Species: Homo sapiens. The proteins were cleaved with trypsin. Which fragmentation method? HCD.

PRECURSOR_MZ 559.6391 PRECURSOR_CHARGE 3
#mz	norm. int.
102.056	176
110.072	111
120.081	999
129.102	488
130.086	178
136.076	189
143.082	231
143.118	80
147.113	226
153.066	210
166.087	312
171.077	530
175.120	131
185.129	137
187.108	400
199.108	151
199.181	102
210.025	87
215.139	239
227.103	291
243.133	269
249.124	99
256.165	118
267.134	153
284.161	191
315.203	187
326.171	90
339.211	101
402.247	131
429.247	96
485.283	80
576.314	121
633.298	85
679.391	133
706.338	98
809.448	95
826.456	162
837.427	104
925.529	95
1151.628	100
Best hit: [Acetyl]-AGLLEPEVFHLNPAK
Certainty: firm
Modified residues: acetylation on the N-terminus | Molecular formula: C78H121N19O22 | Calculated mass: 1675.8934 Da | Precursor mass error: +1.3 ppm | Explained intensity: 69% | Bonds covered: 9 of 14 | Organism: Homo sapiens | Observed mass: 1675.895 Da | Stretches of unproven order: A1-G2, L4-E5, P6-E7, H10-L11, P13-A14
Ions assigned: Imm-E (102.056); Imm-H (110.072); Imm-F (120.081); y1-H2O (129.102); y1-NH3 (130.086); a2 (143.082); y1 (147.113); b2-H2O (153.066); b2 (171.077); int EP-CO (199.108); int LE-CO (215.139); int EP (227.103); int LE (243.133); a3 (256.165); b3 (284.161); y3 (315.203); int PEV (326.171); y4 (429.247); y10++ (576.314); y6 (679.391); y7 (826.456); y8 (925.529); y10 (1151.628)